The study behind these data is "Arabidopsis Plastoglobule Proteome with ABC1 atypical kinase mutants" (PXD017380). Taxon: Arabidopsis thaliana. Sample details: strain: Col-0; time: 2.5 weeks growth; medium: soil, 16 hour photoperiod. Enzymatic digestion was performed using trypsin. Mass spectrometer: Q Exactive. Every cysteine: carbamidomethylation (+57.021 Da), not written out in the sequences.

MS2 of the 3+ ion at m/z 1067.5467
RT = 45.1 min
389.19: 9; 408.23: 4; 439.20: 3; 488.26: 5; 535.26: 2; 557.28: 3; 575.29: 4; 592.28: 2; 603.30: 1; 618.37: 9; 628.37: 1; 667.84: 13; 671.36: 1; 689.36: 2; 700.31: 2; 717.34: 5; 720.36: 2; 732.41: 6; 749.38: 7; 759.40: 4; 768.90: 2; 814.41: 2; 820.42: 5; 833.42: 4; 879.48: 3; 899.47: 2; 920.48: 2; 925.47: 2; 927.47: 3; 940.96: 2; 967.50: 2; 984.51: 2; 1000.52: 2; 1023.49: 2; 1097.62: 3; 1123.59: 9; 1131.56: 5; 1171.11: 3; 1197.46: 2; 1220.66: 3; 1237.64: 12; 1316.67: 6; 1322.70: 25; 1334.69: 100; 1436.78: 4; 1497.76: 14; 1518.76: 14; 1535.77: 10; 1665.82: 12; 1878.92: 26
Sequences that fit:
- QYFLGLEKGLAGSGNPAYPGGPFFNPLGFGK (prob. 90%)
Modified residues: none
Molecular formula: C153H218N36O40
Calculated monoisotopic mass: 3199.6131 Da
Bond coverage: 11 of 30
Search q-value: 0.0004
Order not fixed by the main ion series: Q1-F3, L4-A11, G12-N15, P16-A17, P22-F23, P26-L27, G28-K31
Ion assignments: 1334.69 -> y13, 1497.76 -> y14, 1518.76 -> b15-17, 667.84 -> y13(2+), 1237.64 -> y12, 1665.82 -> y16, 1535.77 -> b15, 618.37 -> y6, 1123.59 -> y10, 749.38 -> y14(2+), 732.41 -> y7, 1316.67 -> y27-17(2+), 833.42 -> y16(2+), 759.40 -> b15-18(2+), 408.23 -> y4, 879.48 -> y8, 439.20 -> b3, 1220.66 -> b11, 925.47 -> b18-17(2+), 535.26 -> b4-17, 592.28 -> b5-17